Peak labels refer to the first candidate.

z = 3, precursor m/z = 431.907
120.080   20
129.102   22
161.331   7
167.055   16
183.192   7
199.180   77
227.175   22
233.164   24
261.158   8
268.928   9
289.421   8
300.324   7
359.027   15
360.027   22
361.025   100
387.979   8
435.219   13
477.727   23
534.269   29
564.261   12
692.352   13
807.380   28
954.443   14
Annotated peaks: 261.158 [y2]; 435.219 [y4]; 564.261 [y5]; 692.352 [y6]; 807.380 [y7]; 954.443 [y8]; 477.727 [y8^2]; 534.269 [y9^2]; 227.175 [b2]; 129.102 [y1-H2O]; 199.180 [a2]; 120.080 [F immonium]
Leading candidate: LIIFDKESSNK (0.99)
PTMs: none
Chemical formula: C58H96N14O19
Calculated monoisotopic mass: 1292.6976 Da
Explained intensity: 56%
Neutral mass: 1292.699 Da
Order not shown by the fragments: N10-K11

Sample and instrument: The digest was prepared with trypsin. Tandem mass spectra were obtained on Orbitrap Fusion Lumos by means of HCD fragmentation.